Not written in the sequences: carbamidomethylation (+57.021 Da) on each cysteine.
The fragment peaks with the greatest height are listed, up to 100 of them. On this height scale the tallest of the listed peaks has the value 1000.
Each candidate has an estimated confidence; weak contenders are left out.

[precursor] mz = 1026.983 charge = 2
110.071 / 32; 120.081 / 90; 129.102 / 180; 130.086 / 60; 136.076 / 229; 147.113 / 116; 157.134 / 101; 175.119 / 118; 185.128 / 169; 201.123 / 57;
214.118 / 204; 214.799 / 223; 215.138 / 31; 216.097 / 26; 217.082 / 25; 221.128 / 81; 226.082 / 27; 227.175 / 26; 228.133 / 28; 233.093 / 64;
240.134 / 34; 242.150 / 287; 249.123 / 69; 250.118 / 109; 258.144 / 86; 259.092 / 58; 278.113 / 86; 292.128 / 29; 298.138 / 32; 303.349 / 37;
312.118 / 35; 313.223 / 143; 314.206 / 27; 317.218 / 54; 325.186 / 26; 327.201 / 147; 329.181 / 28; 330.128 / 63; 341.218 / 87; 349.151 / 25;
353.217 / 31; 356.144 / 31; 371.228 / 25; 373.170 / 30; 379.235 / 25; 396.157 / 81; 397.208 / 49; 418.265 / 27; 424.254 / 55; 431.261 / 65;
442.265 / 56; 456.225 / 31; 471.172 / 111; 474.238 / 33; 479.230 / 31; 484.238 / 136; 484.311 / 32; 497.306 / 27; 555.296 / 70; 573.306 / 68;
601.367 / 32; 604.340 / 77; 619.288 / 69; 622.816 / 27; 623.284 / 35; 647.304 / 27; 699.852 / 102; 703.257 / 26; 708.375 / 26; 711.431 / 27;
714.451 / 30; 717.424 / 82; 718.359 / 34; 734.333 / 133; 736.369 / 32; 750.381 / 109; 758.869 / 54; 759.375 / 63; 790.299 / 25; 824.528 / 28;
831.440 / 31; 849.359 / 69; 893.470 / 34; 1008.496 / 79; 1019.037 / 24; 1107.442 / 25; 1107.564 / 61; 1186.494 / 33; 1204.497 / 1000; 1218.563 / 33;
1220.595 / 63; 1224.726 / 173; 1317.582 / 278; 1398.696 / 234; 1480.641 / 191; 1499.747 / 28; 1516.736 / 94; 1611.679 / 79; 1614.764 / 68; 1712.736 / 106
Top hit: ALGVTMYLPEEDSYSYSK
Match confidence: 90%
Modifications: none
Elemental formula: C92H137N19O32S
Calculated mass: 2051.9398 Da
Intensity explained: 55%
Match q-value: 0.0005
Measured neutral mass: 2051.951 Da
Order not fixed by the main ion series: A1-L2, Y16-S17
Peak assignments:
129.102	y1-18
130.086	y1-17
136.076	imm(Y)
147.113	y1
157.134	a2
185.128	b2
201.123	internal VT
233.093	internal TM
240.134	internal GVT-18
242.150	b3
258.144	internal GVT
259.092	internal EE
313.223	a4
341.218	b4
356.144	internal PEE
371.228	internal LGVT
396.157	internal TMY
397.208	y3
424.254	b5-18
442.265	b5
471.172	internal PEED
484.238	y4
555.296	b6-18
573.306	b6
647.304	y5
708.375	a7
718.359	b7-18
734.333	y6
736.369	b7
831.440	b8-18
849.359	y7
1107.442	y9
1186.494	y10-18
1204.497	y10
1317.582	y11
1480.641	y12
1611.679	y13
1712.736	y14
Further peaks fit a co-eluting peptide: VNLIDTPGHVDFTLEVER (2+, m/z 1027.53): y1 175.119, b2 214.118, b3 327.201, y7 893.470, y8 1008.496, y9 1107.564, y12 1398.696, y13 1499.747, y14 1614.764

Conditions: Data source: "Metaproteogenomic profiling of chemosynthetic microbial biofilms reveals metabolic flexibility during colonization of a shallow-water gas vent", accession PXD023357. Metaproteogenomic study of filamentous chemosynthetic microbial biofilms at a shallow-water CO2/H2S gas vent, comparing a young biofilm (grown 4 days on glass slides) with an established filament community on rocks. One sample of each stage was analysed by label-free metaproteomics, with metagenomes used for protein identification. Proteolytic enzyme: trypsin.